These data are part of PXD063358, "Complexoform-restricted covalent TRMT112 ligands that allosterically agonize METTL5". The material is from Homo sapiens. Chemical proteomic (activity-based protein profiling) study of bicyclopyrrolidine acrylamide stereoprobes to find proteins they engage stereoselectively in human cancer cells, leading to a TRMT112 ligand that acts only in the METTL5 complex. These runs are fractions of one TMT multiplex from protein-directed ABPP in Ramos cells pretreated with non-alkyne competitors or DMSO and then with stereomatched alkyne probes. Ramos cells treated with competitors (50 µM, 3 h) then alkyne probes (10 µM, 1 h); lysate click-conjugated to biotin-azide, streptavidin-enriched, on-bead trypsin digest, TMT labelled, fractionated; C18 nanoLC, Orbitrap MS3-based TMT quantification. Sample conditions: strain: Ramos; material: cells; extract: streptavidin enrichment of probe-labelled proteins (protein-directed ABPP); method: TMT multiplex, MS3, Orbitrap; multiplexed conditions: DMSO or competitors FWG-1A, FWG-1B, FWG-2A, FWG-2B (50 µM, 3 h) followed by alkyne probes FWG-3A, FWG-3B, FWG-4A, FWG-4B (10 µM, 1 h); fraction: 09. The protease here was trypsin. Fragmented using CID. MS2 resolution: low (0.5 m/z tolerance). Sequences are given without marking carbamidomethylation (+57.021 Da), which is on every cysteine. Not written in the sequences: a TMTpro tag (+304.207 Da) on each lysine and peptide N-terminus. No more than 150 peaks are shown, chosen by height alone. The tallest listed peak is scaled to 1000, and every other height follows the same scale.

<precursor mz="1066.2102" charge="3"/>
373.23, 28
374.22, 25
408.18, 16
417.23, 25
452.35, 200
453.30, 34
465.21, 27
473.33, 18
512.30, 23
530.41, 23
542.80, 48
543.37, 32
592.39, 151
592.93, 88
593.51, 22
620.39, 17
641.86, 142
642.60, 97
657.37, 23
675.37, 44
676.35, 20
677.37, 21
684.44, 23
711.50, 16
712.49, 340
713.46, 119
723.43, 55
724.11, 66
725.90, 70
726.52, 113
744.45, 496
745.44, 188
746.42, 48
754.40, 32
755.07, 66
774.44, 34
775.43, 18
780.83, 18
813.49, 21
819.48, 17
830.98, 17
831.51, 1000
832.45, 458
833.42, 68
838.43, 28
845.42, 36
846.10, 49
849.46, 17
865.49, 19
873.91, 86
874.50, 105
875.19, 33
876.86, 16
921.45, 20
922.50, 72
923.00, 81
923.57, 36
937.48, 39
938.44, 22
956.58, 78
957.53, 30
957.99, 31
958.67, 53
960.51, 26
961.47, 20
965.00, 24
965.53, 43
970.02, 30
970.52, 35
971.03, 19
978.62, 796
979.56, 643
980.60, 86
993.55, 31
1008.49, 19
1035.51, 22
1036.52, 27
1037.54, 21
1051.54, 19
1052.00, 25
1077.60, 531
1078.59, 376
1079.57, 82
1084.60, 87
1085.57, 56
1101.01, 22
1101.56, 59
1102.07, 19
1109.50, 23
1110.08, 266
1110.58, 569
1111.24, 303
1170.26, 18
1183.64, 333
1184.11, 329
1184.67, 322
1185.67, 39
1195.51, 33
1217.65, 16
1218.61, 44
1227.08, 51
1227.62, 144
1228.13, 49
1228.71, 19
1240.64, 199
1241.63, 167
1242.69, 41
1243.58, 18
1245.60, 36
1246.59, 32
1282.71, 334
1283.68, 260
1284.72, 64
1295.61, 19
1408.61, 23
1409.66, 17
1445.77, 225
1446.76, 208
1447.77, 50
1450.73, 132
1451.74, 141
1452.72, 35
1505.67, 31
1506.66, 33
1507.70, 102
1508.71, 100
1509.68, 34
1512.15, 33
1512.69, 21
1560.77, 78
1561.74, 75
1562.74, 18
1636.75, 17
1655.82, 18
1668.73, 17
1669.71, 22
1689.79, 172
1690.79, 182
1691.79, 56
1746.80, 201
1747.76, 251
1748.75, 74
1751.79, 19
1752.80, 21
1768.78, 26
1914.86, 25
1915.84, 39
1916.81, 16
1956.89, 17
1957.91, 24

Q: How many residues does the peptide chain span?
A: 24 amino acid residues.

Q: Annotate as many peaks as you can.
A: 417.23 is y3, 744.45 is y6, 831.51 is y7, 978.62 is y8, 1077.60 is y9, 1240.64 is y10, 677.37 is y11(2+), 1450.73 is y12, 725.90 is y12(2+), 1507.70 is y13, 754.40 is y13(2+), 1914.86 is y16, 957.99 is y16(2+), 452.35 is b1, 712.49 is b3, 956.58 is b5, 1084.60 is b6, 592.39 is b7(2+), 1282.71 is b8, 641.86 is b8(2+), 1445.77 is b9, 1560.77 is b10, 1689.79 is b11, 1746.80 is b12, 873.91 is b12(2+), 922.50 is b13(2+), 1110.08 is b16(2+), 1227.62 is b18(2+), 813.49 is y7-H2O, 960.51 is y8-H2O, 684.44 is a3, 1183.64 is b7 or b17(2+), 453.30 is b1 13C, 713.46 is b3 13C, 745.44 is y6 13C, 832.45 is y7 13C, 957.53 is b5 13C, 1078.59 is y9 13C, 1085.57 is b6 13C, 1241.63 is y10 13C, 1283.68 is b8 13C, 1446.76 is b9 13C, 1451.74 is y12 13C, 1508.71 is y13 13C, 1561.74 is b10 13C, 1690.79 is b11 13C, 1747.76 is b12 13C

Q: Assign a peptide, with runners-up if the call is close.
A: FPYPFQVVYDEGPLYVFSPTEELR
Reliability: near certain, 99%

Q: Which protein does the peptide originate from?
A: Tyrosine-protein kinase BTK (BTK, Q06187), residues 98 to 121.

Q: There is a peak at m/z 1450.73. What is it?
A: m/z 1450.73 represents y12, namely the last 12 residues (PLYVFSPTEELR), charge 1+.